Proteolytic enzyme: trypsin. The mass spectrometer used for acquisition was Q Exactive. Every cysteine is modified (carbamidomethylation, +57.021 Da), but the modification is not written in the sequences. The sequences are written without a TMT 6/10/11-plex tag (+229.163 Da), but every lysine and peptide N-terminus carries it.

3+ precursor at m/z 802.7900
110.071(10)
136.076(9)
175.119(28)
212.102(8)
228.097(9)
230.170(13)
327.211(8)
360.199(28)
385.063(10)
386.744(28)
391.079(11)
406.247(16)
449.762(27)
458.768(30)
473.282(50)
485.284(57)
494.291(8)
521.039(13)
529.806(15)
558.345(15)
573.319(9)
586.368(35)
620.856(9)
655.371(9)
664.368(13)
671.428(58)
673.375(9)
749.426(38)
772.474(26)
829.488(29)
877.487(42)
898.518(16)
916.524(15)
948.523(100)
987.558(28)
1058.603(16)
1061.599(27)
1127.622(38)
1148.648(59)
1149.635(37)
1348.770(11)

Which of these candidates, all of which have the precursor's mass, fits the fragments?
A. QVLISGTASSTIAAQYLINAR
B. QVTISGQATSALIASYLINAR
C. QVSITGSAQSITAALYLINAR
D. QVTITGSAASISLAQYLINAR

(D)
b and y ions that find a matching peak: 7 for A, 7 for B, 5 for C and 17 for D.

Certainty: confident
Labelled peaks: 136.076 = imm. Y | 175.119 = y1 | 230.170 = tag ion | 360.199 = y3 | 473.282 = y4 | 558.345 = b3 | 586.368 = y5 | 671.428 = b4 | 749.426 = y6 | 772.474 = b5 | 829.488 = b6 | 877.487 = y7 | 898.518 = b7-H2O | 916.524 = b7 | 948.523 = y8 | 987.558 = b8 | 1058.603 = b9 | 1061.599 = y9 | 1127.622 = b10-H2O | 1148.648 = y10 | 1348.770 = y12